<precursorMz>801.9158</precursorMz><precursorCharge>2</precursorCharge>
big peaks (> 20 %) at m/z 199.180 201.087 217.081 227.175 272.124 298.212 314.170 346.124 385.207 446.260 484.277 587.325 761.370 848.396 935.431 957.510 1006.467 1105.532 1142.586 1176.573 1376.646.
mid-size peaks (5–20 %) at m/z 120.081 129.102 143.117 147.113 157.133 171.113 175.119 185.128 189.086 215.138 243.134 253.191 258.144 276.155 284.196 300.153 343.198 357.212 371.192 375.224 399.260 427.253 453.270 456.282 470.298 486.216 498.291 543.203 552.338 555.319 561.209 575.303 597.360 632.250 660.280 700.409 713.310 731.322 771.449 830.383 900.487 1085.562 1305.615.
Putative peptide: ILAEAVASSGEEAVEK (high)
Modified residues: none; Monoisotopic mass: 1601.8148 Da; Bond coverage: 13 of 15; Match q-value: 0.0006; Precursor neutral mass: 1601.817 Da
Fragment ions:
mz,ion
129.102,y1-H2O
143.117,AV-CO internal
147.113,y1
157.133,LA-CO internal
171.113,AV internal
185.128,LA internal
199.180,a2
201.087,AE internal
227.175,b2
258.144,y2-H2O
272.124,AEA internal
276.155,y2
298.212,b3
300.153,EAV internal
314.170,LAE internal
357.212,y3-H2O
371.192,AEAV internal
375.224,y3
385.207,LAEA internal
399.260,a4
427.253,b4
446.260,y4
470.298,a5
498.291,b5
575.303,y5
597.360,b6
761.370,y7
830.383,y8-H2O
848.396,y8
935.431,y9
1006.467,y10
1105.532,y11
1176.573,y12
1305.615,y13
1376.646,y14

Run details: The biological source of the sample is Arabidopsis thaliana. Sample conditions: material: 7-day-old seedling lysate. The proteins underwent trypsin digestion. Tandem mass spectra were obtained on Q Exactive HF-X.